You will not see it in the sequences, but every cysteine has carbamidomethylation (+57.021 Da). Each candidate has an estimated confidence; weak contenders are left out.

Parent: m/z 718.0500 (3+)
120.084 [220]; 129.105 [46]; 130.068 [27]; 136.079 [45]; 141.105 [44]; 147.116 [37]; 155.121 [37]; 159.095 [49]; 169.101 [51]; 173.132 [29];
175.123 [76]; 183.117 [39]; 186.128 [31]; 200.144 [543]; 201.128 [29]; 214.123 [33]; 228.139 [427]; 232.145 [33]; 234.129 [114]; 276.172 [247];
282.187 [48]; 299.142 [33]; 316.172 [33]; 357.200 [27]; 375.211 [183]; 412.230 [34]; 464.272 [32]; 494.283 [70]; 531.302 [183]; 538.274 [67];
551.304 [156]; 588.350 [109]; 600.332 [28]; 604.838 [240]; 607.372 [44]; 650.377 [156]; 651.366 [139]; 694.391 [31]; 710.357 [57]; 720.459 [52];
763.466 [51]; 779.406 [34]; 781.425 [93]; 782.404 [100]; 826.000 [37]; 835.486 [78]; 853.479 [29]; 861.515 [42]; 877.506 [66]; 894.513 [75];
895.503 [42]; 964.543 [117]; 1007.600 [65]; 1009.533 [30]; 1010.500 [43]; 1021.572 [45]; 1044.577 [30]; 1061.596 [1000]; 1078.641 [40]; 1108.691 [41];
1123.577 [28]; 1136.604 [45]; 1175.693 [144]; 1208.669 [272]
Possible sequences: {"FLDLARN[Deamidated]IFPSNLVSAAFR": 0.30, "FLDLARNIFPSN[Deamidated]LVSAAFR": 0.20, "FLDLARNIFPSNLVSAAFR picked at isotope +1": 0.10, "something else": 0.40}
Matched peaks (top candidate): 551.304 -> y5, 877.506 -> y8, 375.211 -> y3-H2O, 710.357 -> y13-NH3++, 120.084 -> Imm-F

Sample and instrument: Sample from Homo sapiens. Ion dissociation was performed by HCD.